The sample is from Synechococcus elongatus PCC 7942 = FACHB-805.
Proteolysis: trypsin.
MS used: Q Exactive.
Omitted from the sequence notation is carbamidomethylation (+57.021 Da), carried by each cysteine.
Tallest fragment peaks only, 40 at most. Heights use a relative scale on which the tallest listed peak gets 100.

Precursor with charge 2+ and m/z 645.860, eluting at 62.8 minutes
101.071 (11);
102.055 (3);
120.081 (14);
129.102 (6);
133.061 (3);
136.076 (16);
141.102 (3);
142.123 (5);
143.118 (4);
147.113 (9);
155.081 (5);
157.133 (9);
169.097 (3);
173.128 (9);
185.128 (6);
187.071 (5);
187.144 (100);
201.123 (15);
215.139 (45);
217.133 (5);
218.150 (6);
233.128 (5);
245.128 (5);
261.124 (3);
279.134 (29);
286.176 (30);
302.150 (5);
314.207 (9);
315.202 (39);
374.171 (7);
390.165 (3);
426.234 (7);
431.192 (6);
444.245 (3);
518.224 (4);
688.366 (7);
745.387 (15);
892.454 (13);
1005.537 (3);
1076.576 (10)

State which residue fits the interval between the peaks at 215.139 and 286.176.
The separation is 71.037, consistent with alanine (A) at residue mass 71.037.

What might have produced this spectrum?
TIALFGPFEPAK
Confidence: confident

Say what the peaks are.
102.055: imm(E) | 120.081: imm(F) | 129.102: y1-H2O+ | 141.102: int PA-CO | 147.113: y1+ | 155.081: int GP | 157.133: int IA-CO | 169.097: int PA | 185.128: int IA | 187.144: a2+ | 201.123: y2-NH3+ | 215.139: b2+ | 217.133: int PF-CO | 218.150: y2+ | 245.128: int PF | 286.176: b3+ | 302.150: int FGP | 315.202: y3+ | 374.171: int PFE | 426.234: y4-H2O+ | 431.192: int GPFE | 444.245: y4+ | 688.366: y6+ | 745.387: y7+ | 892.454: y8+ | 1005.537: y9+ | 1076.576: y10+

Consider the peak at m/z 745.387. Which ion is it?
The signal at m/z 745.387 corresponds to y7+, namely the last 7 residues (GPFEPAK), charge 1+.

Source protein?
Uncharacterized protein (Synpcc7942_0682, Q31QF5), residues 275 to 286 (not unique: other genes encoding it, 1).

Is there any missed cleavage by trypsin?
Zero missed sites.

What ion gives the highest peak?
What appears at m/z 187.144 is a2+, namely the first 2 residues (TI), charge 1+, minus CO.